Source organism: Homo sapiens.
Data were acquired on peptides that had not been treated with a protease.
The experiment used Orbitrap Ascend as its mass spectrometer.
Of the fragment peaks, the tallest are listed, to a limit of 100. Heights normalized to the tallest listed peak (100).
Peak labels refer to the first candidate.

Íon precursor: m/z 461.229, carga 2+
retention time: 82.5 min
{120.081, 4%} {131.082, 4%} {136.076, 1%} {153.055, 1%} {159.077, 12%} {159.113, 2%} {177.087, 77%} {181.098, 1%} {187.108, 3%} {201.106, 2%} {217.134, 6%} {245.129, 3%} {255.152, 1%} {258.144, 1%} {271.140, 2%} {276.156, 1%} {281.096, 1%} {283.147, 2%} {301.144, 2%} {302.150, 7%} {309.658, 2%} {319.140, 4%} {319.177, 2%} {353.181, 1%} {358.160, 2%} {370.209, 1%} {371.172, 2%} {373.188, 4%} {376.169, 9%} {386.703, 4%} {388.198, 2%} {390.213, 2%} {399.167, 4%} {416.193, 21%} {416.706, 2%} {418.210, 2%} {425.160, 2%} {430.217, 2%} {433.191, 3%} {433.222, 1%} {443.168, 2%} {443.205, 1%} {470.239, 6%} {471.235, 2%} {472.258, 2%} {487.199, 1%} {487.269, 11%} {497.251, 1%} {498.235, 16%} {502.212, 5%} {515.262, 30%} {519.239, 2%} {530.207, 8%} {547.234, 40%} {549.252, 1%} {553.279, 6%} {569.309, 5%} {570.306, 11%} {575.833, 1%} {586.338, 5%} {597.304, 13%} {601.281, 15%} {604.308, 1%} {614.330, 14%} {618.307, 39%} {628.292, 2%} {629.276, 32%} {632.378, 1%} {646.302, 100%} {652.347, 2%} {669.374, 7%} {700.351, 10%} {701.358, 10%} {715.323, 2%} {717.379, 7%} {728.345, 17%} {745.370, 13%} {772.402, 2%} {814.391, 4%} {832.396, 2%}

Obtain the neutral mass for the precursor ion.
Take the m/z, subtract 1.00728, multiply what remains by 2, and you get 920.443 Da.

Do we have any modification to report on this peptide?
Nope.

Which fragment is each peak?
177.087 y2 | 276.156 y3 | 376.169 b3 | 433.191 b4 | 547.234 b5 | 646.302 b6 | 745.370 b7 | 832.396 b8 | 159.077 y2-H2O | 258.144 y3-H2O | 772.402 y8-H2O | 358.160 b3-H2O | 530.207 b5-NH3 | 628.292 b6-H2O | 629.276 b6-NH3 | 728.345 b7-NH3 | 814.391 b8-H2O | 201.106 a2 | 519.239 a5 | 618.307 a6 | 717.379 a7 | 159.113 VS-CO internal | 187.108 VS internal | 217.134 PF-CO internal | 245.129 PF internal | 271.140 GNV internal | 302.150 PFG internal | 319.140 FGN internal | 370.209 GNVV internal | 416.193 PFGN internal | 418.210 FGNV internal | 515.262 PFGNV internal | 614.330 PFGNVV internal | 120.081 F immonium

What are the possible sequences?
MPFGNVVSA
Confidence: 0.99

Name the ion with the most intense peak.
You are looking at b6 at m/z 646.302, which corresponds to the first 6 residues (MPFGNV), charge 1+.